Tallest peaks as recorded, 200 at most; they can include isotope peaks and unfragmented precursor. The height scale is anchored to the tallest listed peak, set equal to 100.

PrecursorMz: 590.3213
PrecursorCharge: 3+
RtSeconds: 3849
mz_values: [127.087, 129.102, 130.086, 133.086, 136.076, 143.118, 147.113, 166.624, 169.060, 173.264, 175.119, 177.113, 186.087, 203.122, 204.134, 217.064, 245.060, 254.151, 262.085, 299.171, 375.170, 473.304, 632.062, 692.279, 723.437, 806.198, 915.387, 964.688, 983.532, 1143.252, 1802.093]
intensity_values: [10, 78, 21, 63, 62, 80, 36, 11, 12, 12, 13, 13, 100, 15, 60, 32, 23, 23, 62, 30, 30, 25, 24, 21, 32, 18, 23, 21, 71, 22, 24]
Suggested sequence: M[+15.9949]NIGQILEMHLGLVGK (0.90)
Modifications: oxidation on M1; Formula: C77H133N21O22S2; Explained intensity: 44%; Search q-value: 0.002; Source protein: Bifunctional DNA-directed RNA polymerase subunit beta-beta' (rpoBC, O25806); Residues the ladder does not order: M1-N2, G4-L7, E8-M9, H10-L11, G12-V14
Ion assignments: y1-H2O 129.10, y1-NH3 130.09, y1 147.11, y2 204.13, b2-NH3 245.06, b2 262.09, int(IGQ) 299.17, b3 375.17, y5 473.30, y7 723.44, y9 983.53

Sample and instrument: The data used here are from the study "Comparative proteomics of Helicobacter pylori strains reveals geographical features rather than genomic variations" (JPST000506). The sample: organism: Helicobacter pylori. Cleavage enzyme: trypsin.